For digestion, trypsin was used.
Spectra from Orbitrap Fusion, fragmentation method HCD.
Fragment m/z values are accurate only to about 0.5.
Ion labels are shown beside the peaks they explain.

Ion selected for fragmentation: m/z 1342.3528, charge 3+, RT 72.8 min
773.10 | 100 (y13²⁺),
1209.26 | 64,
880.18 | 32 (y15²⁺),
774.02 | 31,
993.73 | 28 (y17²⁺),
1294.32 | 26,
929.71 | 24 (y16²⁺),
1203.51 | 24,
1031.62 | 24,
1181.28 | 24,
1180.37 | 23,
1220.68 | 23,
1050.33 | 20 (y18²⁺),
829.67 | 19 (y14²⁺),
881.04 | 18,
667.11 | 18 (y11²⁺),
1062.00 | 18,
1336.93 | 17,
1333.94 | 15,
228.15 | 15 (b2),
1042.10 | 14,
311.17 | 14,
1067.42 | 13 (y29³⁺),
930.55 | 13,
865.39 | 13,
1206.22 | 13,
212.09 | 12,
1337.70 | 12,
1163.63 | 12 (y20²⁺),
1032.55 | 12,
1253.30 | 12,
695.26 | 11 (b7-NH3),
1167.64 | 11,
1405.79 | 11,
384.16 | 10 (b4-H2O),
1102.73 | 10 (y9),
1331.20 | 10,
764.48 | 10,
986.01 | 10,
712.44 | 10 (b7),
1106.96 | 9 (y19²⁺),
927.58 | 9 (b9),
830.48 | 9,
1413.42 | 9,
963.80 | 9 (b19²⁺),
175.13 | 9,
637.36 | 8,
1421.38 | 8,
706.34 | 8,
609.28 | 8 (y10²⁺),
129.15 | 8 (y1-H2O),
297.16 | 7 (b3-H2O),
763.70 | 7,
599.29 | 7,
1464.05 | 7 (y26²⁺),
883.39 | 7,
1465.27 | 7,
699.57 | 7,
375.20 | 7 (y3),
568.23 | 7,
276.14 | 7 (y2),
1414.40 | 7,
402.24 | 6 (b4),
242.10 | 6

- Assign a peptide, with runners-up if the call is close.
  INSSPNVNTTASGVEDLNIIQVTIPDDDNERLSKVEK - 99%

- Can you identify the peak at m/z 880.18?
  At m/z 880.18: y15²⁺, corresponding to the last 15 residues (TIPDDDNERLSKVEK), charge 2+.